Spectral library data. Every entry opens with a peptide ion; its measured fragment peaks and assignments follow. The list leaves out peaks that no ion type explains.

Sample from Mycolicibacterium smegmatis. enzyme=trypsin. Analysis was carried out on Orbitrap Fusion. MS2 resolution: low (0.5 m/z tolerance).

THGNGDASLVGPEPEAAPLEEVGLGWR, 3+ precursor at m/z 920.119
	120.2;9 = b2^2
	159.1;10 = W immonium
	175.1;32 = y1
	211.1;13 = a2
	239.0;11 = b2
	418.2;13 = y3
	531.3;12 = y4
	582.2;12 = b6
	588.4;33 = y5
	687.4;19 = y6
	740.5;15 = b8
	835.4;18 = b9-H2O
	853.4;39 = b9
	945.5;17 = y8
	952.5;50 = b10
	1009.4;30 = b11
	1010.5;18 = b11 13C
	1058.6;10 = y9
	1155.7;100 = y10
	1226.7;19 = y11
	1227.7;17 = y11 13C
	1235.5;27 = b13
	1297.8;18 = y12
	1298.8;11 = y12 13C
Assignment confidence: firm, 99%

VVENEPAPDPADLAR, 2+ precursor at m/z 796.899
	171.2;31 = a2
	175.2;11 = y1
	199.1;27 = b2
	246.1;7 = y2
	341.2;5 = y3-H2O
	359.2;24 = y3
	427.8;11 = y8^2
	442.3;6 = b4
	543.2;4 = a5
	571.3;19 = b5
	625.4;6 = y6-NH3
	642.4;100 = y6
	643.4;27 = y6 13C
	721.4;4 = b7-H2O
	854.5;27 = y8
	855.4;8 = y8 13C
	925.5;10 = y9
	926.4;3 = y9 13C
	1022.6;100 = y10
	1023.6;24 = y10 13C
	1151.7;4 = y11
	1152.7;3 = y11 13C
	1265.7;3 = y12
	1394.7;4 = y13
Assignment confidence: firm, 99%

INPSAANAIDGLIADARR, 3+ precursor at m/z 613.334
	157.1;11 = y1-H2O
	175.1;24 = y1
	200.2;8 = a2
	211.1;8 = b2-NH3
	228.1;14 = b2
	314.2;5 = y2-NH3
	402.3;12 = y3
	436.4;32 = y8^2
	550.3;11 = y10^2
	585.9;11 = y11^2
	643.1;18 = y12^2
	651.4;18 = b7-NH3
	678.7;26 = y13^2
	714.1;44 = y14^2
	745.4;100 = b16-H2O^2
	757.7;56 = y15^2
	805.9;46 = y16^2
	862.9;5 = y17^2
	871.6;9 = y8
Assignment confidence: firm, 99%